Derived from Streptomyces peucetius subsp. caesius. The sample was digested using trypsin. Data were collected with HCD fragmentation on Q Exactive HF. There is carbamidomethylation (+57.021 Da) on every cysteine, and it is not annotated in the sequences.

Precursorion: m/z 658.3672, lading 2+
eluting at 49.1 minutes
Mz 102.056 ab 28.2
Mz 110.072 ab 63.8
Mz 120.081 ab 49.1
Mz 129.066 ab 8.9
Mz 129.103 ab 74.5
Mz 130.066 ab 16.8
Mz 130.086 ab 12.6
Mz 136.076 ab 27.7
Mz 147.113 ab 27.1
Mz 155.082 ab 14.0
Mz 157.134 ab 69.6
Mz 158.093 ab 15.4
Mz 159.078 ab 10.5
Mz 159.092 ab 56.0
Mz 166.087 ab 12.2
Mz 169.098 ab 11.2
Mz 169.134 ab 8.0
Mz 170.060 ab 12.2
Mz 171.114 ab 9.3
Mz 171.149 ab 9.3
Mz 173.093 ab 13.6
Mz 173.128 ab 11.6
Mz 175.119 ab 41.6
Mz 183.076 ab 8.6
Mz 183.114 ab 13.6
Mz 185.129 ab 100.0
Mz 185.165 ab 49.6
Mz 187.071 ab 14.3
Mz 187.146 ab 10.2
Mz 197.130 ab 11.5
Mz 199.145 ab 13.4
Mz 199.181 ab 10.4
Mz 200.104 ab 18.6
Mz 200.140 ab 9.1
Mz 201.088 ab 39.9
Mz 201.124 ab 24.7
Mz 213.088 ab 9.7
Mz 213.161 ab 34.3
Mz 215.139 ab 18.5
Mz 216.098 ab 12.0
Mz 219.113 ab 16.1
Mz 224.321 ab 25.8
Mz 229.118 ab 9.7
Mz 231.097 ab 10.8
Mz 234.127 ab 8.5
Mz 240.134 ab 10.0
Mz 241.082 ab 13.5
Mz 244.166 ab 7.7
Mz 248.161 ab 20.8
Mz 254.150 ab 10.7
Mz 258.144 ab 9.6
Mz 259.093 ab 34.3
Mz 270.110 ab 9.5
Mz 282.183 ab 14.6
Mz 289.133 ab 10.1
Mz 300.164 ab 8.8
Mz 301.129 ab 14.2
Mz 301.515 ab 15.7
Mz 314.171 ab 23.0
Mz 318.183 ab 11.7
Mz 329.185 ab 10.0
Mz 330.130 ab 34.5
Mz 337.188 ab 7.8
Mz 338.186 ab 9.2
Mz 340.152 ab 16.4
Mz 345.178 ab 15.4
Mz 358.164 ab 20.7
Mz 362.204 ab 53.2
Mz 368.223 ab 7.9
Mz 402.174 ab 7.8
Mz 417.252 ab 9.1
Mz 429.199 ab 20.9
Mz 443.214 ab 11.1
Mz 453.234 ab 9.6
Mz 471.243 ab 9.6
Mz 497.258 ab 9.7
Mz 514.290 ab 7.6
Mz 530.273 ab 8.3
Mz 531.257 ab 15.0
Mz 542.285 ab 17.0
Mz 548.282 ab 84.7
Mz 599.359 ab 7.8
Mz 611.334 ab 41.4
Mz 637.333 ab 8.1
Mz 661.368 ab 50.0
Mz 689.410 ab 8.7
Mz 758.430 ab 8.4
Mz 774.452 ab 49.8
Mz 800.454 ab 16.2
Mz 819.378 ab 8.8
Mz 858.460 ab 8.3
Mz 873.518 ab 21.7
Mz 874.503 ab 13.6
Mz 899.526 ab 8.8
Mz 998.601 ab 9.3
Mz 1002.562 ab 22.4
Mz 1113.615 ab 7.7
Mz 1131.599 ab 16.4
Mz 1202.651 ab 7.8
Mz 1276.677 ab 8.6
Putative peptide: IAEEVIIWNTK - 0.99
Molecular formula: C61H98N14O18 | Theoretical neutral mass: 1314.7184 Da | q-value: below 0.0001
Labelled peaks: 147.113 [y1]; 248.161 [y2]; 362.204 [y3]; 548.282 [y4]; 661.368 [y5]; 774.452 [y6]; 873.518 [y7]; 1002.562 [y8]; 1131.599 [y9]; 1202.651 [y10]; 185.129 [b2]; 314.171 [b3]; 443.214 [b4]; 542.285 [b5]; 129.103 [y1-18]; 130.086 [y1-17]; 345.178 [y3-17]; 530.273 [y4-18]; 531.257 [y4-17]; 157.134 [a2]; 514.290 [a5]; 330.130 [int AEE]; 340.152 [int EEV-18]; 358.164 [int EEV]; 402.174 [int WNT]; 429.199 [int AEEV]; 471.243 [int EEVI]; 102.056 [immonium E]; 159.092 [immonium W]